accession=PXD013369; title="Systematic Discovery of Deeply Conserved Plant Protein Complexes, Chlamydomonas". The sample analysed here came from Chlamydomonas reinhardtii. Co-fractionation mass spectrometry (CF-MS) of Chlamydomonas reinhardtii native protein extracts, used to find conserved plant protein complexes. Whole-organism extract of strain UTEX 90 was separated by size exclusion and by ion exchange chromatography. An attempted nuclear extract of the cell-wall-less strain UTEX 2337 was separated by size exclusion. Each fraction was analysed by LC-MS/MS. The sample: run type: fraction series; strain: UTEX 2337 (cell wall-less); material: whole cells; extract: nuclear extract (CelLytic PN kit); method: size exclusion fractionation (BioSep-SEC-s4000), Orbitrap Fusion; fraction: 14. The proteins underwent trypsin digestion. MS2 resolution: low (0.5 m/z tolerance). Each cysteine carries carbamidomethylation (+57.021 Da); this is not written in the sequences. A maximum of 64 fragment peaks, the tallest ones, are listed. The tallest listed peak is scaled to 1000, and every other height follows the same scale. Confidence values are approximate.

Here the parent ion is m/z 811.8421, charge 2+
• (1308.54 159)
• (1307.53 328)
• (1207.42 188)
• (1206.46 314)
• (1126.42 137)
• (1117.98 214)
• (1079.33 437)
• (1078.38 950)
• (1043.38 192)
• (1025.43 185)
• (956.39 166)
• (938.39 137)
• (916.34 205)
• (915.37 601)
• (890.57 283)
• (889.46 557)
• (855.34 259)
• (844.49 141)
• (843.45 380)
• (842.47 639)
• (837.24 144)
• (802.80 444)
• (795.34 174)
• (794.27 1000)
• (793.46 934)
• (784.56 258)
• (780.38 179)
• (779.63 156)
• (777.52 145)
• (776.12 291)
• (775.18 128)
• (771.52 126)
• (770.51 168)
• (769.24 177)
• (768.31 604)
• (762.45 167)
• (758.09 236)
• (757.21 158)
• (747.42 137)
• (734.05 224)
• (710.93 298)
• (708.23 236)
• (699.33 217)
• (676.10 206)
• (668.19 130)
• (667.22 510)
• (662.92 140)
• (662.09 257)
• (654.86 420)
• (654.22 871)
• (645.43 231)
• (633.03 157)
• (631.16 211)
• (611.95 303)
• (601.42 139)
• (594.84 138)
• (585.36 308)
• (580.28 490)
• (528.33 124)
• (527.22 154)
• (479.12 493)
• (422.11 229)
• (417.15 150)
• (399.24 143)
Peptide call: DSITQYM[Oxidation]TSTGCSR
Match confidence: 99%
Runners-up: -
Modified residues: oxidation on M7 | Formula: C63H103N19O27S2 | Calculated mass: 1621.6712 Da | Intensity explained: 49% | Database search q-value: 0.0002 | Protein: WSC domain-containing protein (CHLRE_04g222402v5, A0A2K3DUC6) | Residues: 370-383 | Residues whose order the peaks leave open: D1-S2, C12-R14
Fragment ions:
• (1308.54 159) "y11 isotope"
• (1307.53 328) "y11"
• (1207.42 188) "y10 isotope"
• (1206.46 314) "y10"
• (1126.42 137) "b10-H2O"
• (1117.98 214) "n/a"
• (1079.33 437) "y9 isotope"
• (1078.38 950) "y9"
• (1043.38 192) "b9"
• (1025.43 185) "b9-H2O"
• (956.39 166) "b8"
• (938.39 137) "b8-H2O"
• (916.34 205) "y8 isotope"
• (915.37 601) "y8"
• (890.57 283) "n/a"
• (889.46 557) "n/a"
• (855.34 259) "b7"
• (844.49 141) "n/a"
• (843.45 380) "n/a"
• (842.47 639) "n/a"
• (837.24 144) "b7-H2O"
• (802.80 444) "p-H2O 2+"
• (795.34 174) "n/a"
• (794.27 1000) "n/a"
• (793.46 934) "n/a"
• (784.56 258) "n/a"
• (780.38 179) "n/a"
• (779.63 156) "n/a"
• (777.52 145) "n/a"
• (776.12 291) "n/a"
• (775.18 128) "n/a"
• (771.52 126) "n/a"
• (770.51 168) "n/a"
• (769.24 177) "y7 isotope"
• (768.31 604) "y7"
• (762.45 167) "n/a"
• (758.09 236) "n/a"
• (757.21 158) "n/a"
• (747.42 137) "n/a"
• (734.05 224) "n/a"
• (710.93 298) "y12 2+"
• (708.23 236) "b6"
• (699.33 217) "n/a"
• (676.10 206) "n/a"
• (668.19 130) "y6 isotope"
• (667.22 510) "y6"
• (662.92 140) "n/a"
• (662.09 257) "n/a"
• (654.86 420) "n/a"
• (654.22 871) "y11 2+"
• (645.43 231) "n/a"
• (633.03 157) "n/a"
• (631.16 211) "n/a"
• (611.95 303) "n/a"
• (601.42 139) "n/a"
• (594.84 138) "n/a"
• (585.36 308) "n/a"
• (580.28 490) "y5"
• (528.33 124) "n/a"
• (527.22 154) "b5-H2O"
• (479.12 493) "y4"
• (422.11 229) "y3"
• (417.15 150) "b4"
• (399.24 143) "b4-H2O"